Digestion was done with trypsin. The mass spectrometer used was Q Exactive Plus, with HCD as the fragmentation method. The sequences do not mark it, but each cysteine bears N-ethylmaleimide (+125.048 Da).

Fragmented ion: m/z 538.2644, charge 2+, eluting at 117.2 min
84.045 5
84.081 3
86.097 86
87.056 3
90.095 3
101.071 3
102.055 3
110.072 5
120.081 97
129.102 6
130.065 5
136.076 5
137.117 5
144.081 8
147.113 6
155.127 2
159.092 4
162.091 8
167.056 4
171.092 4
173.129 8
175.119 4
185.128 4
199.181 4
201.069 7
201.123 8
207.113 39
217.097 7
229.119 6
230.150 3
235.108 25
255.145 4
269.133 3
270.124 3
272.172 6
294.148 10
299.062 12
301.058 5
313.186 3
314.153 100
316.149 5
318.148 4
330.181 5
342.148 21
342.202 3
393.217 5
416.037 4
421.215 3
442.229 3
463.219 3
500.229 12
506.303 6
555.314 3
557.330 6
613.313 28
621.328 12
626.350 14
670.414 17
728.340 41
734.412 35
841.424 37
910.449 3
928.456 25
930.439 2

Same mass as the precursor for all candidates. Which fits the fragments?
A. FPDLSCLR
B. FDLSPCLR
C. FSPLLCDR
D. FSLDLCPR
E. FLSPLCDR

(D)
Count the b and y ions that match: 2 for A, 4 for B, 6 for C, 10 for D and 4 for E.

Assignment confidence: 90%
Peak identities: [(120.081, "imm F"), (86.097, "imm L/I"), (728.340, "y5"), (207.113, "a2"), (841.424, "y6"), (613.313, "y4"), (235.108, "b2"), (928.456, "y7"), (500.229, "y3"), (173.129, "int. SL-CO"), (201.123, "int. SL"), (217.097, "b2-H2O"), (272.172, "y2"), (229.119, "int. LD"), (330.181, "b3-H2O"), (316.149, "int. SLD"), (175.119, "y1"), (255.145, "y2-NH3"), (463.219, "b4"), (910.449, "y7-H2O"), (421.215, "y6^2+"), (342.202, "int. LDL")]
Likely co-fragmented peptide: CIIDLVM(+15.99)K (2+), giving y1 147.113, y2 294.148, b2 342.148, y3 393.217, y4 506.303, y5 621.328, y6 734.412